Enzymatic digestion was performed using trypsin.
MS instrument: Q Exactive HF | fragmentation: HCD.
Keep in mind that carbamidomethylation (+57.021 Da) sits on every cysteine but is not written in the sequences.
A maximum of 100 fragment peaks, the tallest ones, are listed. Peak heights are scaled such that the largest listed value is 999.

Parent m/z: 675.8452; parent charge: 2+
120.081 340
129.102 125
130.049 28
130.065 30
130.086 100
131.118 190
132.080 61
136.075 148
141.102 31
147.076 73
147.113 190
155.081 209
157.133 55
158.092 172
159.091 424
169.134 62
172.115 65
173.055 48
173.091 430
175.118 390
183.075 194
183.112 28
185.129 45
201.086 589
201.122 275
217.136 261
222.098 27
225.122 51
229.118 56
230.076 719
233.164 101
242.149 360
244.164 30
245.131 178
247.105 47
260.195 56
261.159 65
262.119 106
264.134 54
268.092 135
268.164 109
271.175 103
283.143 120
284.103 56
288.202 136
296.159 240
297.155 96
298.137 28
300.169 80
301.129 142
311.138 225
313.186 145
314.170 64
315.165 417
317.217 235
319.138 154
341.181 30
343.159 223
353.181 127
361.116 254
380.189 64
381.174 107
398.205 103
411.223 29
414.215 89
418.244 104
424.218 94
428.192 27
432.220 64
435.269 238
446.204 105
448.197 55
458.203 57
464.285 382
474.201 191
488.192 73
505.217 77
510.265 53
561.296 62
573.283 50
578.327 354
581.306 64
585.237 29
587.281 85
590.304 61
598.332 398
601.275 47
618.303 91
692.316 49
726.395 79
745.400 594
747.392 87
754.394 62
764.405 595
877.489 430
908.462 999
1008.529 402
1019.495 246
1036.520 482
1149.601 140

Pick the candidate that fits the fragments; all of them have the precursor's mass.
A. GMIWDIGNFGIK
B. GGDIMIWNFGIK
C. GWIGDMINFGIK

Answer: B
Count of matched b and y ions: 5 for A, 12 for B and 6 for C.

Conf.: confident
Annotation: 230.08 = b3, 764.41 = y6, 877.49 = y7, 159.09 = W immonium, 315.17 = a4, 1008.53 = y8, 464.29 = y4, 578.33 = y5, 120.08 = F immonium, 317.22 = y3, 343.16 = b4, 474.20 = b5, 147.11 = y1, 319.14 = internal NFG, 129.10 = y1-H2O, 446.20 = a5, 130.09 = y1-NH3, 414.22 = internal IWN, 587.28 = b6, 505.22 = internal WNFG, 432.22 = internal NFGI, 561.30 = y5-NH3, 260.20 = y2, 448.20 = internal WNF
Further peaks fit a co-eluting peptide: EALQYFYFLR [z=2] - 175.12 = y1, 201.09 = b2, 288.20 = y2, 314.17 = b3, 435.27 = y3, 598.33 = y4, 745.40 = y5, 908.46 = y6, 1036.52 = y7, 1149.60 = y8